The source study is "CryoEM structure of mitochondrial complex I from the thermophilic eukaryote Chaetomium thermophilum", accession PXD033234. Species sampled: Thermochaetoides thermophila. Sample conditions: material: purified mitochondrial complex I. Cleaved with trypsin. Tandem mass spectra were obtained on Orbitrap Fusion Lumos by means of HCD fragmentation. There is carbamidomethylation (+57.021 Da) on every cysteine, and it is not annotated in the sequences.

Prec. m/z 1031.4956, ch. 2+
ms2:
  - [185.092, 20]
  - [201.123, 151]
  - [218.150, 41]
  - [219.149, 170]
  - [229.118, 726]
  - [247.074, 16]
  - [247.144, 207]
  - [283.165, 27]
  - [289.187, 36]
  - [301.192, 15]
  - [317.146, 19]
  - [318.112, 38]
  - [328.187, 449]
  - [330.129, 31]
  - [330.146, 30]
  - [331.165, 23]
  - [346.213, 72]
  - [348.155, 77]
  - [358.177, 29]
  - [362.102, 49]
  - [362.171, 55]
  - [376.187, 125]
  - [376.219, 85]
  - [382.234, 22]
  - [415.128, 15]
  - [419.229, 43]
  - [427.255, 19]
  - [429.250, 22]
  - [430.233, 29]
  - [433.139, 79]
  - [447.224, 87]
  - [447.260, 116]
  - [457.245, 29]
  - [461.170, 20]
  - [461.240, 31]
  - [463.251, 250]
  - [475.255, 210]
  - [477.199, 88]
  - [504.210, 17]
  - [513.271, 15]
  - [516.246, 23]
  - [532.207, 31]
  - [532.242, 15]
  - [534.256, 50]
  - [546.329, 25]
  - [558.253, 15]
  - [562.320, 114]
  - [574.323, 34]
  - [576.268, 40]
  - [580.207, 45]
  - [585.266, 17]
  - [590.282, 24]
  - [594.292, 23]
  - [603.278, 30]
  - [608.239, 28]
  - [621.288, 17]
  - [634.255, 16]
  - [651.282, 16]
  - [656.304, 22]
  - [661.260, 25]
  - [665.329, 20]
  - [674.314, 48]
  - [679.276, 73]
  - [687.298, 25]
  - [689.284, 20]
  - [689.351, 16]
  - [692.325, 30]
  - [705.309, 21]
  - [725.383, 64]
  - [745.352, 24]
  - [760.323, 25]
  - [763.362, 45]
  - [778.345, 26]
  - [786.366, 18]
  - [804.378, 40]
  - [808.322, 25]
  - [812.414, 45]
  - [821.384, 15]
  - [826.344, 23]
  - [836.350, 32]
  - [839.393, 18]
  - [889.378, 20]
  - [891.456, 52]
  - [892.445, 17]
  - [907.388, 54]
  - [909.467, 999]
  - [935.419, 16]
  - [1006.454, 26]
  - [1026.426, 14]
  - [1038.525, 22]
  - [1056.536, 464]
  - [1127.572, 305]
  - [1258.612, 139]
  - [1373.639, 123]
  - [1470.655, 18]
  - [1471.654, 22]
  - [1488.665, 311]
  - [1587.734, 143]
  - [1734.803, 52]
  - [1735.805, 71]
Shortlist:
#1 VEVFVDDMAFPSYVSSAAK, probability 99%
Molecular formula: C94H140N20O30S; Theoretical neutral mass: 2060.9765 Da; Error: +0.1 ppm; Intensity explained: 85%; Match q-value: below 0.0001; Protein's organism: Chaetomium thermophilum; Precursor neutral mass: 2060.977 Da; Residues whose order the peaks leave open: V1-E2, A18-K19
Peaks accounted for:
mz,ion
185.092,int. PS
201.123,a2
218.150,y2
219.149,int. VF-CO
229.118,b2
247.074,int. DM
247.144,int. VF
289.187,y3
317.146,int. SSAA
318.112,int. DMA
328.187,b3
330.129,int. VDD
330.146,int. PSY-H2O
346.213,int. VFV
348.155,int. PSY
358.177,int. EVF-H2O
362.102,int. DDM
362.171,int. FVD
376.187,int. EVF
376.219,y4
433.139,int. DDMA
447.224,int. PSYV
447.260,a4
457.245,b4-H2O
461.170,int. VDDM
461.240,int. VFVD
463.251,y5
475.255,b4
477.199,int. FVDD
534.256,int. PSYVS
546.329,a5
562.320,y6
574.323,b5
621.288,int. PSYVSS
689.351,b6
725.383,y7
786.366,b7-H2O
804.378,b7
812.414,y8
891.456,y9-H2O
892.445,y9-NH3
909.467,y9
935.419,b8
1006.454,b9
1038.525,y10-H2O
1056.536,y10
1127.572,y11
1258.612,y12
1373.639,y13
1470.655,y14-H2O
1471.654,y14-NH3
1488.665,y14
1587.734,y15
1734.803,y16
1735.805,y16 isotope